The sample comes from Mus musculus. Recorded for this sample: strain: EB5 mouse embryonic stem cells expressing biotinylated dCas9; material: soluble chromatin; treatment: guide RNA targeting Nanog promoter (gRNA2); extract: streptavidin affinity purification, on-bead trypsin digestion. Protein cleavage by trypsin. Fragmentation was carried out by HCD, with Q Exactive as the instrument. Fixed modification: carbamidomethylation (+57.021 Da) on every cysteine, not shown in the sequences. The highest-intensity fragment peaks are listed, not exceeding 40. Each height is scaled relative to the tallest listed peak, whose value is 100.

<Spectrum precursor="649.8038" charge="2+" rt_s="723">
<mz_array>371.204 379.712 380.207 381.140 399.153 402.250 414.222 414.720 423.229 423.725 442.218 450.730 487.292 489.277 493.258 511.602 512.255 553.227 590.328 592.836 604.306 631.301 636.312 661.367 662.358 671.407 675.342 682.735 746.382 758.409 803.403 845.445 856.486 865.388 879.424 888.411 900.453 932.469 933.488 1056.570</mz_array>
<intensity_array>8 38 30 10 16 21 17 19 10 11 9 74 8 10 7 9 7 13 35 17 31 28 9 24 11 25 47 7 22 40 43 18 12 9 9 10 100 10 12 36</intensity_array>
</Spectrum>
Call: [-17.0265]-QGETPGAASDLNR (confidence 0.99)
PTMs: cyclisation to pyroglutamate on the N-terminus
Precursor mass error: +2.5 ppm
Explained intensity: 44%
Backbone bonds with an ion: 6 of 12
Source protein: Laminin subunit alpha-1 (Lama1, P19137)
Taxon: Mus musculus
Neutral mass: 1297.593 Da
Order not shown by the fragments: Q1-T4, S9-D10, L11-R13
Ions assigned:
381.140: b4-H2O
399.153: b4
402.250: y3
442.218: y9-NH3^2+
450.730: y9^2+
553.227: b6
604.306: y5
675.342: y6
746.382: y7
803.403: y8
900.453: y9